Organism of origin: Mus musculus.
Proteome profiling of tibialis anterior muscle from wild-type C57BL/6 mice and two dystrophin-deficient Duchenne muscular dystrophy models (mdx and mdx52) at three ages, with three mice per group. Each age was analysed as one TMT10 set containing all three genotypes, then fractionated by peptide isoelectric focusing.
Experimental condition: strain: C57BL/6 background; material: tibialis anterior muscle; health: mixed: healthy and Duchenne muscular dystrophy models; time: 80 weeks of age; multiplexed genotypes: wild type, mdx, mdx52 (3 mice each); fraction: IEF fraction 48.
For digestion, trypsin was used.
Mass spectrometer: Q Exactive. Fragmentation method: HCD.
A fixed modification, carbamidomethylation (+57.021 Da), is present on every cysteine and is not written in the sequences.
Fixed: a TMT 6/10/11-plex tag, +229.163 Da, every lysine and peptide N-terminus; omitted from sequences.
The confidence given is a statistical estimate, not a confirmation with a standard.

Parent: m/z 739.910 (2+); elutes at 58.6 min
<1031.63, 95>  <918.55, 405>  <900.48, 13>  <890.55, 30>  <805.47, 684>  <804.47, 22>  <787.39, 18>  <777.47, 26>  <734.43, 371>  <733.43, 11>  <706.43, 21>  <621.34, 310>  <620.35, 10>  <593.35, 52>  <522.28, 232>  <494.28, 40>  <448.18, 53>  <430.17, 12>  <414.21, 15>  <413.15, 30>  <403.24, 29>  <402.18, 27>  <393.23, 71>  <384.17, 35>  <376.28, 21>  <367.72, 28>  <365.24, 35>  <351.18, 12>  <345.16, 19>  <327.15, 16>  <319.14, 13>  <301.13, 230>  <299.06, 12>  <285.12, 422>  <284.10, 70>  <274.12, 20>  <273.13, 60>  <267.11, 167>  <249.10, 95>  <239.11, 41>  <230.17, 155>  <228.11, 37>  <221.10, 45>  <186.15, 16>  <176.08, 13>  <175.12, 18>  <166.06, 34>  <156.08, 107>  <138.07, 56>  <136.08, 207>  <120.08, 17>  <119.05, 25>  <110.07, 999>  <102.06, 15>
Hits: {"YEVLALLYHE": "99%"}
Modified residues: only the fixed ones
Elemental formula: C68[13C]4H108N13[15N]O19
Explained intensity: 84%
From protein: Calsequestrin-1 (Casq1, O09165)
Position in protein: 64-73
Taxon: Mus musculus
Cleavage: one end was not made by the enzyme
Order not shown by the fragments: H9-E10
What each peak is: 285.12 y2 | 448.18 y3 | 393.23 b1 | 522.28 b2 | 621.34 b3 | 734.43 b4 | 805.47 b5 | 918.55 b6 | 1031.63 b7 | 267.11 y2-18 | 430.17 y3-18 | 365.24 a1 | 494.28 a2 | 593.35 a3 | 706.43 a4 | 777.47 a5 | 890.55 a6 | 273.13 int YH-28 | 301.13 int YH | 414.21 int LYH | 110.07 H immonium | 136.08 Y immonium | 230.17 tag ion